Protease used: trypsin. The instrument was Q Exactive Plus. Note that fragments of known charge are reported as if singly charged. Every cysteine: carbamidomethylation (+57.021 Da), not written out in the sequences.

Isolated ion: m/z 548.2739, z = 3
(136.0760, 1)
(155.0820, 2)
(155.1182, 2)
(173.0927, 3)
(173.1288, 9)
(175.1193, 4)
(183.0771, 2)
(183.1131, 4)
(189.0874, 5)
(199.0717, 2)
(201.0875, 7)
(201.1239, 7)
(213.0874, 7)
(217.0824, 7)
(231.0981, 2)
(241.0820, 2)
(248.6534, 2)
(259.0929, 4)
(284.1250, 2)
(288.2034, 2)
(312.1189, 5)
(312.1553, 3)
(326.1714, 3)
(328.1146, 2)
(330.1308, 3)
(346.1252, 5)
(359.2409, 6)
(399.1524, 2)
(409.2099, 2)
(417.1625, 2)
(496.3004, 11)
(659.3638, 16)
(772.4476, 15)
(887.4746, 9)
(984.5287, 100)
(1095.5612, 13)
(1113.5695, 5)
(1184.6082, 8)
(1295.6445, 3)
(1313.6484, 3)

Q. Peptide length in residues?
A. The peptide has 14 residues.

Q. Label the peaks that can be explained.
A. y1 +R = 175.1193 | y2 +I = 288.2034 | y3 +A = 359.2409 | y4 +H = 496.3004 | y4^2 = 248.6534 | y5 +Y = 659.3638 | y6 +I = 772.4476 | y7 +D = 887.4746 | y8 +P = 984.5287 | y9 +E = 1113.5695 | y10 +A = 1184.6082 | y11 +E = 1313.6484 | b2 +LS = 201.1239 | y9-H2O = 1095.5612 | y11-H2O = 1295.6445 | b2-H2O = 183.1131 | b3-H2O = 312.1553 | a2 = 173.1288 | int(EA-CO) = 173.0927 | int(EA-H2O) = 183.0771 | int(SE-CO) = 189.0874 | int(SE-H2O) = 199.0717 | int(EA) = 201.0875 | int(PD) = 213.0874 | int(SE) = 217.0824 | int(EE-CO) = 231.0981 | int(EE-H2O) = 241.0820 | int(EE) = 259.0929 | int(EEA-H2O) = 312.1189 | int(PDI) = 326.1714 | int(SEE-H2O) = 328.1146 | int(EEA) = 330.1308 | int(SEE) = 346.1252 | int(SEEA) = 417.1625 | immonium Y = 136.0760

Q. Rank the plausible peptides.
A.
1. LSEEAEPDIYHAIR (99%)

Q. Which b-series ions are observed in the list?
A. b2.